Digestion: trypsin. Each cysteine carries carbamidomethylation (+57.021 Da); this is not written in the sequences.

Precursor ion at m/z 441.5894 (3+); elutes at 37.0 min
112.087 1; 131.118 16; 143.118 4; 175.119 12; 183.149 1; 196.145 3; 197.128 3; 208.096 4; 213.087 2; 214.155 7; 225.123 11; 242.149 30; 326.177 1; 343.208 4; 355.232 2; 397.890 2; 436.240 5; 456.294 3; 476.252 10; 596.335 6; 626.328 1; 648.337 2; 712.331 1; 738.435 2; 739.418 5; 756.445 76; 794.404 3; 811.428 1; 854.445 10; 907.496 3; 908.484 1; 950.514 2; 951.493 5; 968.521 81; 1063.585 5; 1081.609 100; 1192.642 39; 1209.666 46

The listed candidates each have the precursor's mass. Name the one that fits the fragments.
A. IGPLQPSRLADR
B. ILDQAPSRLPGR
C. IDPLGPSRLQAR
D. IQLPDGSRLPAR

Best fit: D
Number of matched b and y ions: 2 for A, 3 for B, 3 for C and 10 for D.

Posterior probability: 99%
Fragment matches:
mz,ion
1081.609,y10
968.521,y9
756.445,y7
1209.666,y11
1192.642,y11-NH3
242.149,b2
175.119,y1
225.123,b2-NH3
476.252,y9-NH3++
854.445,y8-NH3
214.155,a2
596.335,y11-H2O++
951.493,y9-NH3
739.418,y7-NH3
436.240,y8++
343.208,y3
456.294,y4
213.087,PD internal
950.514,y9-H2O
738.435,y7-H2O
355.232,b3
112.087,imm R-NH3
626.328,PDGSRL internal